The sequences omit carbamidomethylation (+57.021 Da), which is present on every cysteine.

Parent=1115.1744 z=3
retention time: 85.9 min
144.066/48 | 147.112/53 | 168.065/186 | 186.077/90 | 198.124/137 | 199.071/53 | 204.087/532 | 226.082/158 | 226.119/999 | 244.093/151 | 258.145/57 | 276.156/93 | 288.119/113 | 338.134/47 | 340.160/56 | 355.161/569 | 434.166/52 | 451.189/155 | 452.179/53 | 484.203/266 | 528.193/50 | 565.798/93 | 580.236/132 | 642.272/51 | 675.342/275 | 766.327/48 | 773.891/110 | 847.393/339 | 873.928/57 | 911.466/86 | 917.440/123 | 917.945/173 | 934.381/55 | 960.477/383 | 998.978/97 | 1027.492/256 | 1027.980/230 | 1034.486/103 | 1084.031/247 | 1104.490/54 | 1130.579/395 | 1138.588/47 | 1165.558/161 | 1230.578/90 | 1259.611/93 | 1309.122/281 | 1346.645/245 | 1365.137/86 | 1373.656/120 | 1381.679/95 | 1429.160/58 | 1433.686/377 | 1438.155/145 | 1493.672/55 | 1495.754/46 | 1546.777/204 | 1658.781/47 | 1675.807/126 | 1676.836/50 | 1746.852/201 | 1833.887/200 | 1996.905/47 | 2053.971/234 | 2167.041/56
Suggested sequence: ENPQEEGTEYLGYSAELSSEGILGDRNEEK (99%)
Modifications: none; Molecular formula: C140H215N37O58; Calculated monoisotopic mass: 3342.5012 Da; Matched intensity: 80%; Bonds covered: 21 of 29; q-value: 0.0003; Source protein: Ezrin (EZR, F7BPT4); Protein positions: 565-594; Taxon: Equus caballus; Observed mass: 3342.501 Da; Residues whose order the peaks leave open: E1-N2, P3-Q4, G7-E9, G21-I22, G24-D25, R26-E28
Assigned peaks:
m/z 147.112: y1
m/z 198.124: int. PQ-CO
m/z 226.082: b2-H2O
m/z 226.119: int. PQ
m/z 244.093: b2
m/z 258.145: y2-H2O
m/z 276.156: y2
m/z 288.119: int. EGT
m/z 340.160: int. NPQ
m/z 355.161: int. PQE
m/z 451.189: b4-H2O
m/z 452.179: b4-NH3
m/z 484.203: int. PQEE
m/z 565.798: y10++
m/z 580.236: b5-H2O
m/z 642.272: int. PQEEGT
m/z 675.342: y5
m/z 773.891: y14++
m/z 847.393: y7
m/z 873.928: y16++
m/z 917.440: y17++
m/z 917.945: y17++ isotope
m/z 960.477: y8
m/z 998.978: y18++
m/z 1027.492: y19++
m/z 1084.031: y20++
m/z 1130.579: y10
m/z 1165.558: y21++
m/z 1259.611: y11
m/z 1309.122: y24++
m/z 1346.645: y12
m/z 1365.137: y25-NH3++
m/z 1373.656: y25++
m/z 1429.160: y26-H2O++
m/z 1433.686: y13
m/z 1438.155: y26++
m/z 1493.672: y27-NH3++
m/z 1546.777: y14
m/z 1658.781: y15-NH3
m/z 1675.807: y15
m/z 1746.852: y16
m/z 1833.887: y17
m/z 2053.971: y19
m/z 2167.041: y20

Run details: Sample: Equus caballus. Protease: trypsin. Dissociation method: HCD.